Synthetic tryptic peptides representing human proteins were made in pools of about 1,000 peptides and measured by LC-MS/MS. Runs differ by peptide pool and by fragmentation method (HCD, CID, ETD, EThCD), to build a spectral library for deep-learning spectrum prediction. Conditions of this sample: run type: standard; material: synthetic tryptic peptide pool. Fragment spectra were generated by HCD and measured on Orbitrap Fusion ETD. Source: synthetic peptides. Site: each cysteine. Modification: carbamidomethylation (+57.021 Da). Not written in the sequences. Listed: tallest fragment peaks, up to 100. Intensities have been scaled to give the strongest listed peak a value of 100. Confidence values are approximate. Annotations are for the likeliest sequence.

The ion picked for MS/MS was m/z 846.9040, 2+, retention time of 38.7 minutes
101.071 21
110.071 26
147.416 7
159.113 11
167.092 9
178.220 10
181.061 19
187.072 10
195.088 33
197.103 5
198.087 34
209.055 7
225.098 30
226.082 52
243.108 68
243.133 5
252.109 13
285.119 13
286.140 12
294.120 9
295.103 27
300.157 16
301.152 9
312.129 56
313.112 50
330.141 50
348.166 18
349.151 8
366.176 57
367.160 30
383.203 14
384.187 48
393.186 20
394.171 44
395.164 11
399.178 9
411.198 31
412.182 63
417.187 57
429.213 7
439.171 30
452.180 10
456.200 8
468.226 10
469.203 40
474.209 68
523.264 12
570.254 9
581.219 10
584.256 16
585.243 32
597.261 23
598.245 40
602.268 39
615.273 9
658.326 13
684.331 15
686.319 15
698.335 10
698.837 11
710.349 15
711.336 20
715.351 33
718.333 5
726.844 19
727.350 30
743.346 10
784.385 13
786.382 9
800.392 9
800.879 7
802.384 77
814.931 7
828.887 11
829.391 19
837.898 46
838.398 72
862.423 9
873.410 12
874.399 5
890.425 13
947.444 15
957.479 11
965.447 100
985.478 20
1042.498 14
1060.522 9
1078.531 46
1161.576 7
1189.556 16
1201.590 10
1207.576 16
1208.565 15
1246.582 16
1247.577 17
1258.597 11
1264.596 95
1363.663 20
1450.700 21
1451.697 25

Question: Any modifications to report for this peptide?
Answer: No, nothing to report.

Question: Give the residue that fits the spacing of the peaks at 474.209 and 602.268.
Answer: Gap of 128.059 observed, consistent with residue mass 128.059 for glutamine (Q).

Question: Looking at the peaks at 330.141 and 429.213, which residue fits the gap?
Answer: The spacing comes out at 99.072. That corresponds to valine (V), residue mass 99.068.

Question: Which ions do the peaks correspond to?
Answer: [(101.071, "a1"), (110.071, "immonium H"), (167.092, "internal GH-CO"), (187.072, "internal GE"), (195.088, "internal GH"), (225.098, "b2-H2O"), (226.082, "b2-NH3"), (243.108, "b2"), (243.133, "internal EI"), (252.109, "internal GHG"), (286.140, "internal VGE"), (300.157, "internal GEI"), (301.152, "internal NSV"), (312.129, "b3-H2O"), (313.112, "b3-NH3"), (330.141, "b3"), (393.186, "y8-NH3²⁺"), (399.178, "y4-H2O"), (411.198, "b4-H2O"), (412.182, "b4-NH3"), (417.187, "y4"), (429.213, "b4"), (469.203, "b5-NH3"), (474.209, "y5"), (585.243, "y6-NH3"), (597.261, "b6-H2O"), (598.245, "b6-NH3"), (602.268, "y6"), (615.273, "b6"), (710.349, "b7-H2O"), (711.336, "b7-NH3"), (715.351, "y7"), (726.844, "b14-H2O²⁺"), (727.350, "b14-H2O²⁺+i"), (800.879, "b15-NH3²⁺"), (802.384, "y8"), (837.898, "p-H2O²⁺"), (838.398, "p-H2O²⁺+i"), (873.410, "b8-H2O"), (874.399, "b8-NH3"), (947.444, "y9-H2O"), (965.447, "y9"), (1060.522, "y10-H2O"), (1078.531, "y10"), (1189.556, "y11-H2O"), (1201.590, "b11-H2O"), (1207.576, "y11"), (1208.565, "y11+i"), (1246.582, "y12-H2O"), (1247.577, "y12-NH3"), (1258.597, "b12-H2O"), (1264.596, "y12"), (1363.663, "y13"), (1450.700, "y14"), (1451.697, "y14+i")]

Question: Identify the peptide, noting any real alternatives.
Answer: QNSVGEIYSLQGHGFG, probability 99%